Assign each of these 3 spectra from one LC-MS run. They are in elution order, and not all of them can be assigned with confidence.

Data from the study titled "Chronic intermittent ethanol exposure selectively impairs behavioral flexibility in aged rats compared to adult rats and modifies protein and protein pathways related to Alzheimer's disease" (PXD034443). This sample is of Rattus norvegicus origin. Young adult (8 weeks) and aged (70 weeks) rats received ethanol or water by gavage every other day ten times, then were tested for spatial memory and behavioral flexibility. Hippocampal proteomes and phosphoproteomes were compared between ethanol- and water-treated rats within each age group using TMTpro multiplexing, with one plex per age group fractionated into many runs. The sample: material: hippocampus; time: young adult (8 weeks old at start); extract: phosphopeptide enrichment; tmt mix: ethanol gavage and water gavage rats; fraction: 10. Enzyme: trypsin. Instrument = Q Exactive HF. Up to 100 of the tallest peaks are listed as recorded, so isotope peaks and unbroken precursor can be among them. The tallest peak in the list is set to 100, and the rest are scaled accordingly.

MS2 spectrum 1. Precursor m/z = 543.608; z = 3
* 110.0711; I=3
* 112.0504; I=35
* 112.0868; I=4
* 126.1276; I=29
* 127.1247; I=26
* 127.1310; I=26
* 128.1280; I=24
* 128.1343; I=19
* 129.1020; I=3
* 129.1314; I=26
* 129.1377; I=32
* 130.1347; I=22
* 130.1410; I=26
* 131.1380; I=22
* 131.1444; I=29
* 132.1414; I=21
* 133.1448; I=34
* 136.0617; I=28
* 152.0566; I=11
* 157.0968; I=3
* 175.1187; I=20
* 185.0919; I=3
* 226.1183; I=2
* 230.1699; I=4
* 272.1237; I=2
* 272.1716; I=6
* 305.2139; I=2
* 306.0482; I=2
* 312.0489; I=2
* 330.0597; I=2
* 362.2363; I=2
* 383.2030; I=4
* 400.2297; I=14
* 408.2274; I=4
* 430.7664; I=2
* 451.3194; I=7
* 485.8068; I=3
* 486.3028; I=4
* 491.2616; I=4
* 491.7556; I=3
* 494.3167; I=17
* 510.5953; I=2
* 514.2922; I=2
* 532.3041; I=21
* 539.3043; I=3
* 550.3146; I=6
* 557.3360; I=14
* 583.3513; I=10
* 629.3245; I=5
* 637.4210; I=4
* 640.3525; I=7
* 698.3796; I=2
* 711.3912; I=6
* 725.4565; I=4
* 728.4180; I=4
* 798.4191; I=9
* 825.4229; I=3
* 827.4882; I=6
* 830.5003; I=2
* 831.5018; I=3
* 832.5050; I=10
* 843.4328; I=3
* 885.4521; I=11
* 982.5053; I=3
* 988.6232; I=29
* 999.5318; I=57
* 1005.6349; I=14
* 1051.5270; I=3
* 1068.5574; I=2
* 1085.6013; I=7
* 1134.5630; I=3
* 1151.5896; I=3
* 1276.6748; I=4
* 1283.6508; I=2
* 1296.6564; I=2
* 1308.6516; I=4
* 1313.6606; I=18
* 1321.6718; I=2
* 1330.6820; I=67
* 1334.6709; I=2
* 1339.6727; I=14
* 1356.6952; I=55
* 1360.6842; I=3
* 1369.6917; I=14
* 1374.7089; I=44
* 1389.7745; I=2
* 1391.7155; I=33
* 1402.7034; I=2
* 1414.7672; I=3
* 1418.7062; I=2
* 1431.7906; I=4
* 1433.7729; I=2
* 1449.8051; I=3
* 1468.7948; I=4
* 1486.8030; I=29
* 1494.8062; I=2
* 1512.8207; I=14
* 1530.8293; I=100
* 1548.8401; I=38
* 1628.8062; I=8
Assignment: [TMTpro]-GTS[Phospho]PSSATRPQR (very high)
Interpreted peaks:
175.12	y1
400.23	y3
728.42	y6
408.23	y7^2+
999.53	y9
362.24	b1
383.20	y3-NH3
539.30	y4-NH3
640.35	y5-NH3
711.39	y6-NH3
798.42	y7-NH3
885.45	y8-NH3
982.51	y9-NH3
491.26	y9-H2O^2+
491.76	y9-NH3^2+
1068.56	y10-H3PO4
532.30	b3-H3PO4
1628.81	p
272.12	internal-PSS
112.09	imm(R-NH3)
305.21	whole tag
126.13	reporter
127.12	reporter
127.13	reporter
128.13	reporter
128.13	reporter
129.13	reporter
129.14	reporter
130.13	reporter
130.14	reporter
131.14	reporter
131.14	reporter
132.14	reporter
133.14	reporter

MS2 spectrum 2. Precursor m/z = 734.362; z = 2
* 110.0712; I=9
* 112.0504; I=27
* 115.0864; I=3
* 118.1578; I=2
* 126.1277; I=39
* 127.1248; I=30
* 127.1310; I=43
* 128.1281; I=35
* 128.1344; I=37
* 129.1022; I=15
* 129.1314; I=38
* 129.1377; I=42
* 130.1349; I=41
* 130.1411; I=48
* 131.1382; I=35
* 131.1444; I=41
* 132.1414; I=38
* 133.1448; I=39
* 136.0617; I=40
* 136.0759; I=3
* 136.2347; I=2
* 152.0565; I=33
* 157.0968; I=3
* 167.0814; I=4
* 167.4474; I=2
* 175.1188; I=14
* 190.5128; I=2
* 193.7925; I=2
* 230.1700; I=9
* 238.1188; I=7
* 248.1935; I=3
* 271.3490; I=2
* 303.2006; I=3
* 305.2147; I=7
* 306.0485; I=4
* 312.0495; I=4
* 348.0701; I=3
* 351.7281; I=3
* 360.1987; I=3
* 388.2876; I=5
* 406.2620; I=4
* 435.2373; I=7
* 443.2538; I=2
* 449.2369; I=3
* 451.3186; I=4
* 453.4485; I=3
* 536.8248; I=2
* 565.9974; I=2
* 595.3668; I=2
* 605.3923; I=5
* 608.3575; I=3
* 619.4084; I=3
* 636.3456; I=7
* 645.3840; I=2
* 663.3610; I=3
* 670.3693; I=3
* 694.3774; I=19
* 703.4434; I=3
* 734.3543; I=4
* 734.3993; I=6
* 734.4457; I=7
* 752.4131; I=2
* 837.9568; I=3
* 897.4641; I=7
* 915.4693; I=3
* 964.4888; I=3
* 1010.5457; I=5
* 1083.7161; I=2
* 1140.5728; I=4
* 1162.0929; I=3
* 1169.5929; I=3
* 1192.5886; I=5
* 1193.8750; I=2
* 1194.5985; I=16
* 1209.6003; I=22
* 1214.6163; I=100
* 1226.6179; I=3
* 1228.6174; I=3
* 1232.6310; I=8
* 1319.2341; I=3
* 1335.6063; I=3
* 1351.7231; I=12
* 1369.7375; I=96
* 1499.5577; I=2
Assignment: [TMTpro]-TTTGS[Phospho]YIANR (high)
Interpreted peaks:
175.12	y1
360.20	y3
636.35	y5
406.26	b1
608.36	b3
964.49	y9-H3PO4
897.46	b6-H3PO4
1010.55	b7-H3PO4
136.08	imm(Y)
305.21	whole tag
126.13	reporter
127.12	reporter
127.13	reporter
128.13	reporter
128.13	reporter
129.13	reporter
129.14	reporter
130.13	reporter
130.14	reporter
131.14	reporter
131.14	reporter
132.14	reporter
133.14	reporter

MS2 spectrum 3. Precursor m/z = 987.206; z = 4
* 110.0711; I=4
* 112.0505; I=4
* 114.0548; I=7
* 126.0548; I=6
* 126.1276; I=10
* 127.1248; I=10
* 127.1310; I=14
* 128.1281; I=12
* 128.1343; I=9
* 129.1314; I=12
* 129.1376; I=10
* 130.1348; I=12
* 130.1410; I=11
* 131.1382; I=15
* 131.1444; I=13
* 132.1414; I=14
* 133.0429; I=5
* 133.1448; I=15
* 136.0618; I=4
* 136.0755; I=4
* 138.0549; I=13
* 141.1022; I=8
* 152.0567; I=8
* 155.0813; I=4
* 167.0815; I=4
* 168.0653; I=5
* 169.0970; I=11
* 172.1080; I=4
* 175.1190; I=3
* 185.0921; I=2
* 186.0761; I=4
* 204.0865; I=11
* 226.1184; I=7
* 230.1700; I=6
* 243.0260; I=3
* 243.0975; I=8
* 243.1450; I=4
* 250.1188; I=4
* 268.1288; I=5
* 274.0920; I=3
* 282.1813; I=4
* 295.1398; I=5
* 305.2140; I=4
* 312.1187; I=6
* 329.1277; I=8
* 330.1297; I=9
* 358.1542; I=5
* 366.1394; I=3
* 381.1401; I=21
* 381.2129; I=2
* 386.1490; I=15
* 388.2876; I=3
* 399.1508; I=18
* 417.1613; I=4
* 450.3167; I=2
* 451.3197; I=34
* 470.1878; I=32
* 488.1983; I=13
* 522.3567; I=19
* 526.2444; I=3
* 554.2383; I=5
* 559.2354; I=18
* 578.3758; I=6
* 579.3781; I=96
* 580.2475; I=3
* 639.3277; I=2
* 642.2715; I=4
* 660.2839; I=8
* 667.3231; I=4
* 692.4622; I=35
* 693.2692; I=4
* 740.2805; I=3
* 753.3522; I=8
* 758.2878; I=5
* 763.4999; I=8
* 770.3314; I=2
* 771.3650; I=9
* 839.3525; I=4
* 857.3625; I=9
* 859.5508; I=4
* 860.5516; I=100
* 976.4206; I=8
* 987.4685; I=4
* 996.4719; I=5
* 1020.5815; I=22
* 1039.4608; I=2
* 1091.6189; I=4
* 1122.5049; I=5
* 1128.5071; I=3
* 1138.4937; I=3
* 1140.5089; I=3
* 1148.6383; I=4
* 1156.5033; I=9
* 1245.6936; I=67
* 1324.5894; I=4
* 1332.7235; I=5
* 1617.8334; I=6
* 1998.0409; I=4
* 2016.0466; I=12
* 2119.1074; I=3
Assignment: [Acetyl]-AESSAATQS[Phospho]PSVSSSSSGAEPSTLGGGGGSPGAC[Carbamidomethyl]PALGAK[TMTpro] (moderate)
Interpreted peaks:
451.32	y1
522.36	y2
579.38	y3
692.46	y4
763.50	y5
860.55	y6
1020.58	y7
1091.62	y8
1148.64	y9
1245.69	y10
1332.72	y11
1617.83	y16
2016.05	y20
114.05	b1
243.10	b2
330.13	b3
417.16	b4
488.20	b5
559.24	b6
660.28	b7
1998.04	y20-H2O
312.12	b3-H2O
399.15	b4-H2O
470.19	b5-H2O
642.27	b7-H2O
770.33	b8-H2O
857.36	b9-H3PO4
1140.51	b12-H3PO4
141.10	internal-PA-CO
155.08	internal-PG
167.08	internal-PS-H2O
169.10	internal-PA
185.09	internal-PS
226.12	internal-PGA
282.18	internal-PAL
329.13	internal-AC[Carbamidomethyl]P
386.15	internal-PGAC[Carbamidomethyl]
554.24	internal-PGAC[Carbamidomethyl]PA
133.04	imm(C(cam))
305.21	whole tag
126.13	reporter
127.12	reporter
127.13	reporter
128.13	reporter
128.13	reporter
129.13	reporter
129.14	reporter
130.13	reporter
130.14	reporter
131.14	reporter
131.14	reporter
132.14	reporter
133.14	reporter